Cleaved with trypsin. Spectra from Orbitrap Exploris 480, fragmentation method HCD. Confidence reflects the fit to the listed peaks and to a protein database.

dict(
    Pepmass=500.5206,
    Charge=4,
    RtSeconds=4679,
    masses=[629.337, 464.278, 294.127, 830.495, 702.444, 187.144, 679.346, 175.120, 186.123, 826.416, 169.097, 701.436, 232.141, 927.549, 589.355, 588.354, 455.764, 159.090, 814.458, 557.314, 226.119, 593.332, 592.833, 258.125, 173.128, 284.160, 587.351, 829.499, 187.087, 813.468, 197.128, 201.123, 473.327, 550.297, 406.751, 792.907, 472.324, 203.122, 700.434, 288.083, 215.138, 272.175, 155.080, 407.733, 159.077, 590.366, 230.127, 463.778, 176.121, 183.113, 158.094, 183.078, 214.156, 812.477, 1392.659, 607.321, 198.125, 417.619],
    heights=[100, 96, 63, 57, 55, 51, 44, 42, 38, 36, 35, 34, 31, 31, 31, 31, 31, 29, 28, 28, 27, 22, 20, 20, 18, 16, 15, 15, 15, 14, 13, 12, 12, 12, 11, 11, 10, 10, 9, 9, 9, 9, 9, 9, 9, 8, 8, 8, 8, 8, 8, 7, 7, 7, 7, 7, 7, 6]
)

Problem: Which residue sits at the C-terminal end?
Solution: R (arginine).

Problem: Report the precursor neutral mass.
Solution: With 1.00728 as the proton mass, (m/z − 1.00728) × 4 = 1998.053 Da.

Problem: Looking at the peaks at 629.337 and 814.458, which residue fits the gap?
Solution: The match is lysine (K) with carbamidomethylation: gap 185.121, residue mass 185.116.

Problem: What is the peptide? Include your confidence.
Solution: VTTIGDDIAWIK[Carbamidomethyl]PGKDGR (prob. 90%)

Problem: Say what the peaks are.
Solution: 158.094 = y1-NH3; 159.090 = y4+++; 173.128 = a2; 175.120 = y1; 176.121 = y1 isotope; 183.113 = b2-H2O; 201.123 = b2; 232.141 = y2; 284.160 = b3-H2O; 288.083 = int GDD; 407.733 = y7++; 455.764 = y8-NH3++; 464.278 = y8++; 557.314 = y9++; 592.833 = y10++; 593.332 = y10++ isotope; 629.337 = y6; 792.907 = y14++; 814.458 = y7; 927.549 = y8

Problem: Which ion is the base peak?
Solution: Ion y6 is the peak at m/z 629.337: the last 6 residues (PGKDGR), charge 1+.

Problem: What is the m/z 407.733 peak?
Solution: Identity of m/z 407.733: y7++ - the last 7 residues (KPGKDGR), charge 2+.

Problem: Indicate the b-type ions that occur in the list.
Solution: b2.

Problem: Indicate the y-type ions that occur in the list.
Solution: y1, y2, y4, y6, y7, y8, y9, y10 and y14.